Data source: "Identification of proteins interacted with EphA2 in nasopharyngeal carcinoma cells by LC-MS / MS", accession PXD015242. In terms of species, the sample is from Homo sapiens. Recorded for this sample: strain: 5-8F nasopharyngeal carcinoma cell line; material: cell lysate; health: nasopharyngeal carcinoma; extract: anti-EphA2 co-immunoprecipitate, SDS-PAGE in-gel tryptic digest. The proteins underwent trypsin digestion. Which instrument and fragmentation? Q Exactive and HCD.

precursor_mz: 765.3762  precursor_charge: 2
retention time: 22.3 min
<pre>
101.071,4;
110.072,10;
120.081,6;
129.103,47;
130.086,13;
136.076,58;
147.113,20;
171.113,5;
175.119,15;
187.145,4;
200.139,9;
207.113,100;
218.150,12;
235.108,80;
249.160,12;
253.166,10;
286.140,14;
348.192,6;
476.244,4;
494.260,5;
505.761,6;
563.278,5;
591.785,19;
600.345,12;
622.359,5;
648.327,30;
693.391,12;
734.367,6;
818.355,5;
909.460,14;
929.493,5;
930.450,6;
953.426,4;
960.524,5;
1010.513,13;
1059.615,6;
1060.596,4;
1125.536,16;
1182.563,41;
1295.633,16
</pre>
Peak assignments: 147.113 (y1); 218.150 (y2); 494.260 (y4); 622.359 (y5); 693.391 (y6); 909.460 (y8); 1010.513 (y9); 505.761 (y9(2+)); 1125.536 (y10); 563.278 (y10(2+)); 1182.563 (y11); 591.785 (y11(2+)); 1295.633 (y12); 648.327 (y12(2+)); 235.108 (b2); 348.192 (b3); 129.103 (y1-18); 130.086 (y1-17); 200.139 (y2-18); 476.244 (y4-18); 207.113 (a2); 171.113 (int(LG)); 286.140 (int(LGD)); 120.081 (imm. F); 136.076 (imm. Y)
Best hit: AYLGDTSEAKEFAK (confident)
PTMs: none | Elemental formula: C68H104N16O24 | Theoretical neutral mass: 1528.7409 Da | Bond coverage: 10 of 13 | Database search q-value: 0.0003 | Source protein: GRB10-interacting GYF protein 2 (GIGYF2, Q6Y7W6) | Residues the ladder does not order: A1-Y2, S7-E8, E11-F12